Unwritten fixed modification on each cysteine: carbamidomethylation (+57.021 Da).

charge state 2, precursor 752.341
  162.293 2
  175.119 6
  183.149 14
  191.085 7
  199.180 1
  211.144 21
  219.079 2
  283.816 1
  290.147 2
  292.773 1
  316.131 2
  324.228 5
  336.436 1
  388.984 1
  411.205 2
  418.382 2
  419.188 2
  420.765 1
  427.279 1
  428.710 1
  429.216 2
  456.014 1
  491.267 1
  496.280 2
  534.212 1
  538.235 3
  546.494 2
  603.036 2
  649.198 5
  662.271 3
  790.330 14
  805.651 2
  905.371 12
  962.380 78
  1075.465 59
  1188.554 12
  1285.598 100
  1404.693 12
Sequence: SMPLIGDQQDEDR
Probability: 0.99
Modifications: none
Chemical formula: C60H98N18O25S
Intensity explained: 87%
Bonds covered: 10 of 12
Precursor neutral mass: 1502.667 Da
Termini: one end was not made by the enzyme
Residues whose order the peaks leave open: S1-M2, G6-D7
Peak identities: [(175.12, "y1"), (290.15, "y2"), (419.19, "y3"), (534.21, "y4"), (662.27, "y5"), (790.33, "y6"), (962.38, "y8"), (1075.47, "y9"), (538.24, "y9(2+)"), (1188.55, "y10"), (1285.60, "y11"), (219.08, "b2"), (316.13, "b3"), (429.22, "b4"), (411.21, "b4-H2O"), (191.09, "a2"), (183.15, "internal PL-CO"), (211.14, "internal PL"), (324.23, "internal PLI"), (496.28, "internal PLIGD")]

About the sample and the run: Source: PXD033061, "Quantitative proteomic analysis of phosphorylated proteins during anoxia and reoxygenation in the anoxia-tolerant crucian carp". The sample material stems from Carassius carassius. The study asks how protein phosphorylation in the brain and liver of the anoxia-tolerant crucian carp changes during anoxia and reoxygenation. Fish were kept 5 days in normoxia, 5 days in anoxia, or 5 days in anoxia followed by 1 day of reoxygenation, and phosphopeptides were quantified label-free. This deposit holds only brain runs. Proteins were subjected to digestion with trypsin. MS/MS acquired on Q Exactive.